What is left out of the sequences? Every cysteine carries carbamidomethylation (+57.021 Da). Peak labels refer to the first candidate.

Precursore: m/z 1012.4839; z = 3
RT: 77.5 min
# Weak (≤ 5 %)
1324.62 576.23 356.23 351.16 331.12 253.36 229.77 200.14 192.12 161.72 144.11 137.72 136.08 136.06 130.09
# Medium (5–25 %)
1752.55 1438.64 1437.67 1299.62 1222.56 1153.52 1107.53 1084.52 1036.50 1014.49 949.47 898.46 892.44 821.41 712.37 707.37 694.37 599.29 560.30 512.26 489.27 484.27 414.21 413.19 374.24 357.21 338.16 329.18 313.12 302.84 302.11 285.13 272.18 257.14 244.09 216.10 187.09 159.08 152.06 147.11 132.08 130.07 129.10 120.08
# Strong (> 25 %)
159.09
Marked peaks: 120.08 [imm F], 129.10 [y1-H2O], 130.09 [y1-NH3], 147.11 [y1], 159.08 [int. AS], 159.09 [imm W], 216.10 [int. NT], 244.09 [int. DQ], 257.14 [a2], 285.13 [b2], 302.11 [int. WD], 329.18 [int. LNT], 331.12 [int. NTD], 338.16 [b3-H2O], 357.21 [y3-NH3], 374.24 [y3], 413.19 [b4], 414.21 [int. WLN], 484.27 [a5], 489.27 [y4], 512.26 [b5], 560.30 [y5], 599.29 [b6], 694.37 [b7-H2O], 707.37 [y6], 712.37 [b7], 821.41 [y7], 892.44 [y8], 898.46 [b8], 949.47 [y9], 1036.50 [y10], 1084.52 [b10], 1107.53 [y11], 1153.52 [y22-H2O²⁺], 1222.56 [y12], 1299.62 [b13], 1437.67 [y14]
Candidates:
- HFAGVSLWDASGAWLNTDASGANFADQVK - 99%
PTMs: none; Chemical formula: C136H195N37O43; Calculated monoisotopic mass: 3034.4209 Da; Mass error: +2.9 ppm; Share of listed intensity explained: 75%; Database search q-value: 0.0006; Protein match: chitinase (FOB60_004220, A0A8X7NJ81); Location: 268-296; Taxon: Candida parapsilosis; Observed mass: 3034.430 Da

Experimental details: Species listed for the study: Lodderomyces parapsilosis and Planoprotostelium fungivorum. The study examines how the fungivorous amoeba Protostelium aurantium kills the pathogenic yeast Candida parapsilosis. Intracellular vesicles (cytoplasmic granules) of amoebae fed on C. parapsilosis were isolated, acid-extracted and analysed by proteomics to identify fungolytic vesicular proteins. Amoebae sonicated; granule-enriched pellet extracted with 2% acetic acid, concentrated (10 kDa filter), reduced, alkylated, precipitated, trypsin/LysC digested; nano-LC (Acclaim PepMap C18, 50 cm) on Q Exactive HF, positive mode, data-dependent Top15 HCD. Sample details: material: amoeba trophozoite cytoplasmic granules; medium: 2 mM phosphate buffer with Candida parapsilosis as food; extract: 2% acetic acid extract of membrane pellet, 10 kDa concentrated. The proteins underwent trypsin digestion. Instrument for these spectra: Q Exactive HF.